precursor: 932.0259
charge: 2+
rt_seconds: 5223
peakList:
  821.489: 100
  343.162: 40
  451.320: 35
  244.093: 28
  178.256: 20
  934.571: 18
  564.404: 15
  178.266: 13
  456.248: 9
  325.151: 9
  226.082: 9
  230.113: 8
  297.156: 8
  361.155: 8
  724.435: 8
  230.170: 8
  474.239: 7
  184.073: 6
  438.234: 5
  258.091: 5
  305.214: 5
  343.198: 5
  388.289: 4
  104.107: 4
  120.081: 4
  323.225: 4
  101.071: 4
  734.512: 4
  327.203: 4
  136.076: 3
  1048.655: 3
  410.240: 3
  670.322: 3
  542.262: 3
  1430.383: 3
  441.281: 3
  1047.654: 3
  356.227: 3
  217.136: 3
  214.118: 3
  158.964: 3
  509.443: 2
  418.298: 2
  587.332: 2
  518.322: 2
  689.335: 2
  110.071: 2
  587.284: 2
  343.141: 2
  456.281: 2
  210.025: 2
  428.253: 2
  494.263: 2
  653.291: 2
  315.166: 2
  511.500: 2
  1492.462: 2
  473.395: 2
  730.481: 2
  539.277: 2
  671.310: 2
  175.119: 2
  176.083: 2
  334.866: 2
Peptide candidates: {"ENVIMTQILPC(cam)IK(tmtpro)": 0.99}
Modified residues: carbamidomethylation on C11 and a TMTpro tag on K13; Calculated mass: 1862.0330 Da; Bonds covered: 10 of 12; Measured neutral mass: 1862.037 Da; Stretches of unproven order: E1-N2, T6-Q7
Peaks accounted for: 821.489 y4 | 343.162 b3 | 451.320 y1 | 244.093 b2 | 934.571 y5 | 564.404 y2 | 456.248 b4 | 325.151 b3-H2O | 226.082 b2-H2O | 230.113 int(TQ) | 361.155 int(MTQ) | 724.435 y3 | 474.239 int(IMTQ) | 438.234 b4-H2O | 258.091 int(PC(cam)) | 305.214 cleaved tag | 343.198 int(TQI) | 101.071 imm. Q | 327.203 int(NVI) | 1048.655 y6 M+1 | 670.322 b6-H2O | 1047.654 y6 | 214.118 int(NV) | 587.284 b5 | 343.141 int(MTQ-H2O) | 456.281 int(TQIL) | 428.253 a4 | 315.166 a3 | 671.310 b6-NH3

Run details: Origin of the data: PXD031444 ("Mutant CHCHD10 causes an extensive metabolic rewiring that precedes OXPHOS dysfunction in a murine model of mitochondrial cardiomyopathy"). Source species: Mus musculus. The digest was prepared with trypsin. Peptides were fragmented with HCD and the spectra were recorded on Orbitrap Fusion Lumos.